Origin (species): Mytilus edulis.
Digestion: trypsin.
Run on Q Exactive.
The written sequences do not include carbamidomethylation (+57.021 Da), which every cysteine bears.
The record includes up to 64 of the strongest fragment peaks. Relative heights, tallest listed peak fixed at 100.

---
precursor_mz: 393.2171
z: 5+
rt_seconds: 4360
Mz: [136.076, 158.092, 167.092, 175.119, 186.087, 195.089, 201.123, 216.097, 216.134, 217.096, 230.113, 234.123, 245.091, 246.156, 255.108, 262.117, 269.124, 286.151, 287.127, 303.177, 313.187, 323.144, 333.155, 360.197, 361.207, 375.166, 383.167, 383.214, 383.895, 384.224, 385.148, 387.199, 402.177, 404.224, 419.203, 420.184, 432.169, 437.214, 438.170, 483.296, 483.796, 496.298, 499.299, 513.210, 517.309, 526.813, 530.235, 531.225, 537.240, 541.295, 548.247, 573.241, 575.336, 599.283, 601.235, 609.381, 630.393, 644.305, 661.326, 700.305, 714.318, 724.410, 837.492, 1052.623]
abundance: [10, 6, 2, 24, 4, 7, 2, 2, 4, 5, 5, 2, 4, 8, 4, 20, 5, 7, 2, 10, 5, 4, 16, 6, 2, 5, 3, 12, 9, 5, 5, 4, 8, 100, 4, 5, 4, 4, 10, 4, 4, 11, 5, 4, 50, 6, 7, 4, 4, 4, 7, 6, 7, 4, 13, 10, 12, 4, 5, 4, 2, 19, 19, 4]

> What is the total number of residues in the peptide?
Residue count: 17.

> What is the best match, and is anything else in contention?
* VGHQDYIPSKLDILHAR, probability 99%

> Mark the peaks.
Imm-Y	136.076
y1-NH3	158.092
y1	175.119
y2	246.156
b5++	269.124
int. PSK	313.187
int. GHQ	323.144
y3	383.214
y10+++	383.895
int. GHQD	438.170
y8++	483.296
y8++ isotope	483.796
y4	496.298
y9++	526.813
b5	537.240
int. PSKLD	541.295
y10++	575.336
y5	609.381
b6	700.305
y6	724.410
y7	837.492
y9	1052.623